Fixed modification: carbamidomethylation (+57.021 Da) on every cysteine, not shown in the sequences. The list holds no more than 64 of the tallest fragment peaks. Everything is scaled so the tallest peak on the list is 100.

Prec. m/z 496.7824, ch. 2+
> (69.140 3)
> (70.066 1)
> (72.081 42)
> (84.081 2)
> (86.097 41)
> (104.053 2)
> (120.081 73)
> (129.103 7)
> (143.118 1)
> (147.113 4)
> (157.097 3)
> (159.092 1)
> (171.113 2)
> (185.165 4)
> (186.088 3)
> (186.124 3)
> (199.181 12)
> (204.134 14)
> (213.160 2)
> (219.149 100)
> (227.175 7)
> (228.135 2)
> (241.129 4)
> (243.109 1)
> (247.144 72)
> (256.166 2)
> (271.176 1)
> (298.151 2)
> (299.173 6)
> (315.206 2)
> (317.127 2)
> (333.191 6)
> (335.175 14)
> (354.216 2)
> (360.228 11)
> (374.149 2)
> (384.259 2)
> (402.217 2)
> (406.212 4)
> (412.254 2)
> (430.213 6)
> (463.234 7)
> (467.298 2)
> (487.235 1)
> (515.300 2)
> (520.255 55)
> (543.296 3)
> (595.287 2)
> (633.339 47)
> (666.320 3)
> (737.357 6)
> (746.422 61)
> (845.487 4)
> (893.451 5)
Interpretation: FVILGGAMGK, firm, 99%
Calculated mass: 991.5525 Da
Precursor mass error: -2.2 ppm
Cleavages seen: 9 of 9
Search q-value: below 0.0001
From protein: Large ribosomal subunit protein uL10 (rplJ, A0A3G8M165)
Residues the ladder does not order: none
Peak identities:
> (69.140 3) ?
> (70.066 1) ?
> (72.081 42) immonium V
> (84.081 2) immonium K-NH3
> (86.097 41) immonium L/I
> (104.053 2) immonium M
> (120.081 73) immonium F
> (129.103 7) y1-H2O
> (143.118 1) internal-LG-CO
> (147.113 4) y1
> (157.097 3) ?
> (159.092 1) ?
> (171.113 2) internal-LG
> (185.165 4) internal-VI-CO
> (186.088 3) internal-GGA
> (186.124 3) y2-H2O
> (199.181 12) internal-IL-CO
> (204.134 14) y2
> (213.160 2) internal-VI
> (219.149 100) a2
> (227.175 7) internal-IL
> (228.135 2) internal-LGG
> (241.129 4) ?
> (243.109 1) ?
> (247.144 72) b2
> (256.166 2) ?
> (271.176 1) ?
> (298.151 2) ?
> (299.173 6) internal-LGGA
> (315.206 2) ?
> (317.127 2) internal-GGAM
> (333.191 6) ?
> (335.175 14) y3
> (354.216 2) ?
> (360.228 11) b3
> (374.149 2) ?
> (384.259 2) ?
> (402.217 2) ?
> (406.212 4) y4
> (412.254 2) ?
> (430.213 6) ?
> (463.234 7) y5
> (467.298 2) ?
> (487.235 1) ?
> (515.300 2) ?
> (520.255 55) y6
> (543.296 3) ?
> (595.287 2) ?
> (633.339 47) y7
> (666.320 3) ?
> (737.357 6) ?
> (746.422 61) y8
> (845.487 4) y9
> (893.451 5) ?

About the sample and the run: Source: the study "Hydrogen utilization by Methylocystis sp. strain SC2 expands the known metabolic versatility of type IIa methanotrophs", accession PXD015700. This one is from Methylocystis hydrogenophila. The sample: strain: SC2; material: cells. Peptides were generated by digestion with trypsin. Spectra were acquired on Q Exactive.